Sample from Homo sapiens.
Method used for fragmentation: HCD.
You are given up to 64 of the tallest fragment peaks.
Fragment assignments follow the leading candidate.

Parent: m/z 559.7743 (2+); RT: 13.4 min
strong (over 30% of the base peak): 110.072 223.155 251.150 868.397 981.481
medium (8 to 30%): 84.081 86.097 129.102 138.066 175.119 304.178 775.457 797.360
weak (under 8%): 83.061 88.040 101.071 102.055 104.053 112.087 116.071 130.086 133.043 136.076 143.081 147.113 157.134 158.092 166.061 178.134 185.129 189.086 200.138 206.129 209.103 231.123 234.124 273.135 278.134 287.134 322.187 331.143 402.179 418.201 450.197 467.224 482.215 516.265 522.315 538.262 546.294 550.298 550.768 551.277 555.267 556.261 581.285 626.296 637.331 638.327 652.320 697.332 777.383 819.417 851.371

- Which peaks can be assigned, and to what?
  - immonium L/I, 86.097
- immonium E, 102.055
- immonium H, 110.072
- immonium R-NH3, 112.087
- immonium C(cam), 133.043
- immonium Y, 136.076
- int LA-CO, 157.134
- y1-NH3, 158.092
- y1, 175.119
- int LA, 185.129
- a2, 223.155
- b2, 251.150
- y2-NH3, 287.134
- b3-H2O, 304.178
- b3, 322.187
- int AC(cam)V, 331.143
- int AC(cam)VA, 402.179
- y3-NH3, 450.197
- y3, 467.224
- b4, 482.215
- y4, 538.262
- precursor-H2O++, 550.768
- b5, 581.285
- y5, 637.331
- b6, 652.320
- y6, 797.360
- y7-NH3, 851.371
- y7, 868.397
- y8, 981.481

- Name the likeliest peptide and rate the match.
  HLAC(cam)VAYER, 99%

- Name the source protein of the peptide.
  Clathrin heavy chain 2 (CLTCL1, P53675), residues 915 to 923; the same sequence is also encoded elsewhere (other genes: 1).

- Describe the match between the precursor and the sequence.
  By calculation the m/z is 559.7742, which means an error of +0.2 ppm.

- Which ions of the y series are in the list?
  y1, y3, y4, y5, y6, y7 and y8.

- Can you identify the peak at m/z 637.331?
  The ion y5 accounts for m/z 637.331: the last 5 residues (VAYER), charge 1+.